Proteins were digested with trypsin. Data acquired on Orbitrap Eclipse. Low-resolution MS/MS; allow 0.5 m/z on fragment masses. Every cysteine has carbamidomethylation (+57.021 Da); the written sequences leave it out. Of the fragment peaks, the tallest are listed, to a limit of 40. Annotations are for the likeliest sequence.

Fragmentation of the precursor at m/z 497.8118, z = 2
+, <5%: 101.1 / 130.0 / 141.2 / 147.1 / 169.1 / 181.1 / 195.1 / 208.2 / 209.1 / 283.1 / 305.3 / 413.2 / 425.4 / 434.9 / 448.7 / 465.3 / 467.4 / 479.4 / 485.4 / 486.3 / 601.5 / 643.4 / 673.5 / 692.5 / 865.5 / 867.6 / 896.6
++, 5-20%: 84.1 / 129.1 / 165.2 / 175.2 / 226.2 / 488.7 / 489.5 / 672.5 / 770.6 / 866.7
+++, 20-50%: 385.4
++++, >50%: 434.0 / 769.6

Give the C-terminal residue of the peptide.
Arginine, written R.

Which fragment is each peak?
175.2 = y_1, 601.5 = y_5, 672.5 = y_6, 769.6 = y_7, 385.4 = y_7++, 866.7 = y_8, 434.0 = y_8++, 226.2 = b_2, 465.3 = b_5, 208.2 = b_2-H2O, 305.3 = b_3-H2O, 488.7 = precursor-H2O++, 673.5 = y_6 M+1, 770.6 = y_7 M+1, 867.6 = y_8 M+1

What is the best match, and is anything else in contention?
KPPAAINKR - 99%

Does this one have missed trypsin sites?
1, on the C-terminal side of K8.

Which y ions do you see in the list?
y1, y5, y6, y7 and y8.